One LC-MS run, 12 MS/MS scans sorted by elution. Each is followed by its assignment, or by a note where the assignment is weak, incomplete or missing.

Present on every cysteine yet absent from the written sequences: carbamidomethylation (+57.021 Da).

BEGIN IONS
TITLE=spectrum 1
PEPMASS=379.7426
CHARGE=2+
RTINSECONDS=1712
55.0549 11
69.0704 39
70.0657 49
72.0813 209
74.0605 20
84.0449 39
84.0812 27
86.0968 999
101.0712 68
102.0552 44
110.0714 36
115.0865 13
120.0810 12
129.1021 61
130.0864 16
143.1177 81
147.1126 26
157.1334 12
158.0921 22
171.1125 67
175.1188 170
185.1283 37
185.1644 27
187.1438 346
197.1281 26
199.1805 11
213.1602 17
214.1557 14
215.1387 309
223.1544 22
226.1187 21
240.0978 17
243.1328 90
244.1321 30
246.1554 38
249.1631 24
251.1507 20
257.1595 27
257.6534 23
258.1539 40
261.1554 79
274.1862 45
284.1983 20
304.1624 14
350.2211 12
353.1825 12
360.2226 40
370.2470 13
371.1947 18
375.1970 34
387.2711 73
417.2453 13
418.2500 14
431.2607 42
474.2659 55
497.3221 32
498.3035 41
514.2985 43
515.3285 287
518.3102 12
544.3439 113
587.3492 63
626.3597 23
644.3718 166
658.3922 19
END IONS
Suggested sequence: TIIAVNK
Assignment confidence: 99%
Calculated monoisotopic mass: 757.4698 Da
Fragment annotation: 147.11 (y1); 261.16 (y2); 360.22 (y3); 431.26 (y4); 544.34 (y5); 215.14 (b2); 129.10 (y1-H2O); 130.09 (y1-NH3); 244.13 (y2-NH3); 197.13 (b2-H2O); 74.06 (a1); 187.14 (a2); 143.12 (AV-CO internal); 157.13 (IA-CO internal); 171.11 (AV internal); 185.13 (IA internal); 284.20 (IAV internal); 72.08 (V immonium); 84.08 (K-NH3 immonium); 86.10 (L/I immonium)

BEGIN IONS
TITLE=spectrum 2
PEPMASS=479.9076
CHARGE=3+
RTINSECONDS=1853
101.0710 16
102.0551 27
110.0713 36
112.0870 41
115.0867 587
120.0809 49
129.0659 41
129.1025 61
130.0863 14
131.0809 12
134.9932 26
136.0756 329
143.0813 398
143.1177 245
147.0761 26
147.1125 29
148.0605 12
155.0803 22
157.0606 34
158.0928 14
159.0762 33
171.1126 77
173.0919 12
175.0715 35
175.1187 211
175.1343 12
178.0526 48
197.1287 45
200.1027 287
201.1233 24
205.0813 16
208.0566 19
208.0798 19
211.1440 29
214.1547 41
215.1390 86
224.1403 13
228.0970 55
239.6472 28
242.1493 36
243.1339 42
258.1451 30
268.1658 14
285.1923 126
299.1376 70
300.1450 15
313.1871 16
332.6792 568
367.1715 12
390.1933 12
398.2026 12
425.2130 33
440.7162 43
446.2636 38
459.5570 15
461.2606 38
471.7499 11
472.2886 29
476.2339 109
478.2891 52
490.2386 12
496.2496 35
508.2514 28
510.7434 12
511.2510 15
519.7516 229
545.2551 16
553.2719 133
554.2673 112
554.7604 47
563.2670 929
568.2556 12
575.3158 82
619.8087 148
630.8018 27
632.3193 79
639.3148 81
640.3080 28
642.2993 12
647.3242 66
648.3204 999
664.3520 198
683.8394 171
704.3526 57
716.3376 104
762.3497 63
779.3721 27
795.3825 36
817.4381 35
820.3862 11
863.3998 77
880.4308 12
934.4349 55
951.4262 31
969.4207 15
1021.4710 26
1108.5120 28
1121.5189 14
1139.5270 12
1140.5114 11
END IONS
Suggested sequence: AAGLSSATDGEFRR
Assignment confidence: 99%
Calculated monoisotopic mass: 1436.7008 Da
Fragment annotation: 175.12 (y1); 478.29 (y3); 239.65 (y3^2); 664.35 (y5); 332.68 (y5^2); 779.37 (y6); 390.19 (y6^2); 880.43 (y7); 440.72 (y7^2); 476.23 (y8^2); 519.75 (y9^2); 563.27 (y10^2); 619.81 (y11^2); 648.32 (y12^2); 683.84 (y13^2); 143.08 (b2); 200.10 (b3); 313.19 (b4); 158.09 (y1-NH3); 461.26 (y3-NH3); 647.32 (y5-NH3); 762.35 (y6-NH3); 863.40 (y7-NH3); 934.43 (y8-NH3); 1021.47 (y9-NH3); 510.74 (y9-H2O^2); 554.27 (y10-H2O^2); 639.31 (y12-H2O^2); 115.09 (a2); 285.19 (a4); 101.07 (AG-CO internal); 129.07 (AG internal); 131.08 (SA-CO internal); 143.12 (GL-CO internal); 147.08 (SS-CO internal); 155.08 (AT-H2O internal); 157.06 (SS-H2O internal); 159.08 (SA internal); 171.11 (GL internal); 173.09 (AT internal); 175.07 (SS internal); 201.12 (LS internal); 242.15 (AGL internal); 258.15 (GLS internal); 490.24 (GEFR internal); 102.06 (E immonium); 112.09 (R-NH3 immonium); 120.08 (F immonium)
Looks chimeric with: ELYGASYR (2+, m/z 479.74): 243.13 (b2); 425.21 (y3); 496.25 (y4); 553.27 (y5); 716.34 (y6)

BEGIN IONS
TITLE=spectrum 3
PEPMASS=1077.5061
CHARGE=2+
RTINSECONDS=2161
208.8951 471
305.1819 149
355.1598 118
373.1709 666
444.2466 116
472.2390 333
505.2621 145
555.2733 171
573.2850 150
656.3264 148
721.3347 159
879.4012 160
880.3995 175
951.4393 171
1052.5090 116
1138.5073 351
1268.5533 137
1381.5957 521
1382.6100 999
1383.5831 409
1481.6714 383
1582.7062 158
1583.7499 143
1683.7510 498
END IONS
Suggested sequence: SDLGVTTVNESTASASEAESAK
Assignment confidence: 90%
Calculated monoisotopic mass: 2152.9972 Da
Fragment annotation: 305.18 (y3); 505.26 (y5); 721.33 (y7); 879.40 (y9); 1138.51 (y12); 1381.60 (y14); 373.17 (b4); 472.24 (b5); 573.29 (b6); 355.16 (b4-H2O); 555.27 (b6-H2O); 656.33 (b7-H2O); 444.25 (a5); 880.40 (y9 M+1)

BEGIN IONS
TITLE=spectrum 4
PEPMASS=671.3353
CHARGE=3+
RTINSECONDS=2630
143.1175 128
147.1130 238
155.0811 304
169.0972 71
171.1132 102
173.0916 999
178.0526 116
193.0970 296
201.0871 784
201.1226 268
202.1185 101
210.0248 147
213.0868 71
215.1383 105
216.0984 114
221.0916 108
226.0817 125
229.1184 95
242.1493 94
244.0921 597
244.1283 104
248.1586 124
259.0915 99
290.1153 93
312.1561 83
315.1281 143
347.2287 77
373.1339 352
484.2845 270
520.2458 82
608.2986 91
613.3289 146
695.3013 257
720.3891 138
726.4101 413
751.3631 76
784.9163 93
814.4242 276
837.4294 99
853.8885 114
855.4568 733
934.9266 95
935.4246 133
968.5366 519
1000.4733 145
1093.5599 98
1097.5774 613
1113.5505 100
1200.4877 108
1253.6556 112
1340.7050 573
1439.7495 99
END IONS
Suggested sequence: AENEEVSGVEIELEHVTK
Assignment confidence: 99%
Calculated monoisotopic mass: 2010.9746 Da
Fragment annotation: 147.11 (y1); 248.16 (y2); 347.23 (y3); 484.28 (y4); 613.33 (y5); 726.41 (y6); 855.46 (y7); 968.54 (y8); 1097.58 (y9); 1253.66 (y11); 1340.71 (y12); 1439.75 (y13); 720.39 (y13^2); 784.92 (y14^2); 201.09 (b2); 315.13 (b3); 173.09 (a2); 201.12 (VT internal); 216.10 (EN-CO internal); 226.08 (EN-H2O internal); 229.12 (EV internal); 244.09 (EN internal); 244.13 (VSG internal); 259.09 (EE internal); 373.13 (ENE internal)

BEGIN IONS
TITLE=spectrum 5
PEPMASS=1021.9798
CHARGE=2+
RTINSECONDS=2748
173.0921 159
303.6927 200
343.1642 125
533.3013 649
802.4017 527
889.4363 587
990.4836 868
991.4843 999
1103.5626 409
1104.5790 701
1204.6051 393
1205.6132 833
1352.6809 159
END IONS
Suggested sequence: TATSTDDFTLTSGPDGTTVR
Assignment confidence: 90%
Calculated monoisotopic mass: 2041.9440 Da
Fragment annotation: 533.30 (y5); 802.40 (y8); 889.44 (y9); 990.48 (y10); 1103.56 (y11); 1204.61 (y12); 173.09 (b2); 343.16 (b4-H2O); 991.48 (y10 M+1)

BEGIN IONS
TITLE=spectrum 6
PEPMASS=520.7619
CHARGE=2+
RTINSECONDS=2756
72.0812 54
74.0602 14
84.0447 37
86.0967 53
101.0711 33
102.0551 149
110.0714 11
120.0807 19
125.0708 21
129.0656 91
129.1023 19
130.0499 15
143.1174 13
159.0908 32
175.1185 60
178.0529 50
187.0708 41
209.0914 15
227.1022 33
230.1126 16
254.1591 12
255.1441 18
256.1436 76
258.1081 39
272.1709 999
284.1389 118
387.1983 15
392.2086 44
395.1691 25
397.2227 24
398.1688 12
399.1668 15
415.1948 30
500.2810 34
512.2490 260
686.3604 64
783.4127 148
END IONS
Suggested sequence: AGEPWLDPR
Assignment confidence: 99%
Calculated monoisotopic mass: 1039.5087 Da
Fragment annotation: 175.12 (y1); 272.17 (y2); 387.20 (y3); 500.28 (y4); 686.36 (y5); 783.41 (y6); 392.21 (y6^2); 129.07 (b2); 258.11 (b3); 254.16 (y2-H2O); 255.14 (y2-NH3); 101.07 (a2); 230.11 (a3); 512.25 (p-NH3^2); 187.07 (GE internal); 209.09 (EP-H2O internal); 227.10 (EP internal); 256.14 (PW-CO internal); 284.14 (PW internal); 397.22 (PWL internal); 415.19 (WLD internal); 84.04 (E-H2O immonium); 86.10 (L/I immonium); 102.06 (E immonium); 159.09 (W immonium)

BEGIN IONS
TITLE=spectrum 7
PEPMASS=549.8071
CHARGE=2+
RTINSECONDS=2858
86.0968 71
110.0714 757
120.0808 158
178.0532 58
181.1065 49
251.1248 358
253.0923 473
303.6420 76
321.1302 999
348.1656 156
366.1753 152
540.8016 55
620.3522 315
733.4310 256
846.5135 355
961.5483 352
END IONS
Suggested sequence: HDLLGFLAGR
Assignment confidence: 90%
Calculated monoisotopic mass: 1097.5982 Da
Fragment annotation: 620.35 (y6); 733.43 (y7); 846.51 (y8); 961.55 (y9); 253.09 (b2); 366.18 (b3); 348.17 (b3-H2O); 540.80 (p-H2O^2); 86.10 (L/I immonium); 110.07 (H immonium); 120.08 (F immonium)

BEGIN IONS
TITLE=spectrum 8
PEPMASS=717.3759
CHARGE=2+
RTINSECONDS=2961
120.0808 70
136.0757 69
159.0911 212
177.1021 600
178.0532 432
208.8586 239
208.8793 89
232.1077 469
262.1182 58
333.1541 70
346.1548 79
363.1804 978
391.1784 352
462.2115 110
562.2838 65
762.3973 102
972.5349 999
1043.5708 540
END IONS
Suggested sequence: GRM[Oxidation]TDQIAALVDK
Assignment confidence: 60%
Next best: other [40%]
Fragment annotation: 972.53 (y9); 462.21 (b4)

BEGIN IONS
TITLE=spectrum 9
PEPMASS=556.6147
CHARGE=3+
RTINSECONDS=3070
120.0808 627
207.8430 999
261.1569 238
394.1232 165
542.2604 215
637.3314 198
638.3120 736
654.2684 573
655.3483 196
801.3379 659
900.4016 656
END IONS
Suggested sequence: QELGNLIVFYDDNK
Assignment confidence: 90%
Calculated monoisotopic mass: 1666.8203 Da
Fragment annotation: 261.16 (y2); 654.27 (y5); 801.34 (y6); 900.40 (y7); 542.26 (b5); 655.35 (b6); 637.33 (b6-H2O); 638.31 (b6-NH3); 394.12 (YDD internal); 120.08 (F immonium)

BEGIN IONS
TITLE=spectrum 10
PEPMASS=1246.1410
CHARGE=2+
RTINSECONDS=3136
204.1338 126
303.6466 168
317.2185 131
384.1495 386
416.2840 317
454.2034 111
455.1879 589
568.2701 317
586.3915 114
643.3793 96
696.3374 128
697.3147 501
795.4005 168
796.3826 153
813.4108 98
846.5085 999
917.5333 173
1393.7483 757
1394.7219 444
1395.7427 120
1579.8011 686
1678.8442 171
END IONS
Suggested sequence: QTNGALEVVGEPYDTAPYGIVLGK
Assignment confidence: 90%
Calculated monoisotopic mass: 2490.2642 Da
Fragment annotation: 204.13 (y2); 317.22 (y3); 416.28 (y4); 586.39 (y6); 846.51 (y8); 1393.75 (y13); 1579.80 (y15); 813.41 (b8); 384.15 (b4-NH3); 454.20 (b5-H2O); 455.19 (b5-NH3); 568.27 (b6-NH3); 696.34 (b7-H2O); 697.31 (b7-NH3); 795.40 (b8-H2O); 796.38 (b8-NH3); 643.38 (PYGIVL internal)

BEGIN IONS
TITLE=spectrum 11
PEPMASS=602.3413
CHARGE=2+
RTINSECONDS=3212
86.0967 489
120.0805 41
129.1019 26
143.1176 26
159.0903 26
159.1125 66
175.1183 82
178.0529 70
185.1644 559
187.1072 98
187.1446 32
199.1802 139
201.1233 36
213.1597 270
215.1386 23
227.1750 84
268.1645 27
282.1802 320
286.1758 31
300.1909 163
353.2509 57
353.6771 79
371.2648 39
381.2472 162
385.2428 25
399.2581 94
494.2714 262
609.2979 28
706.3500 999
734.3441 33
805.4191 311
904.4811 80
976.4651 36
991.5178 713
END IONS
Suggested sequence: VLSVVPDFATR
Assignment confidence: 99%
Calculated monoisotopic mass: 1202.6659 Da
Fragment annotation: 175.12 (y1); 494.27 (y4); 609.30 (y5); 706.35 (y6); 353.68 (y6^2); 805.42 (y7); 904.48 (y8); 991.52 (y9); 213.16 (b2); 300.19 (b3); 399.26 (b4); 282.18 (b3-H2O); 381.25 (b4-H2O); 185.16 (a2); 371.26 (a4); 159.11 (SV-CO internal); 187.11 (SV internal); 201.12 (LS internal); 268.16 (SVV-H2O internal); 286.18 (SVV internal); 86.10 (L/I immonium); 120.08 (F immonium)

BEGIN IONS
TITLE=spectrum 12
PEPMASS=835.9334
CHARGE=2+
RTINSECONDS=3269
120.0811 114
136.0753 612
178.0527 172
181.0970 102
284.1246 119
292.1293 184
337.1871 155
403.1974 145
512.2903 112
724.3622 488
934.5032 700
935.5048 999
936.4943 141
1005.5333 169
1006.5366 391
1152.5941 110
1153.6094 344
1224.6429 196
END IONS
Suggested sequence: VGYQAFAPLPDAFFK
Assignment confidence: 90%
Calculated monoisotopic mass: 1669.8504 Da
Fragment annotation: 512.29 (y4); 724.36 (y6); 934.50 (y8); 1005.53 (y9); 1152.59 (y10); 284.12 (PDA internal); 292.13 (YQ internal); 120.08 (F immonium); 136.08 (Y immonium)

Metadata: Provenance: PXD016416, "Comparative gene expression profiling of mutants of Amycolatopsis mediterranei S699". This one is from Amycolatopsis mediterranei S699. Experimental condition: material: cells. The sample was digested using trypsin. The instrument used was Q Exactive.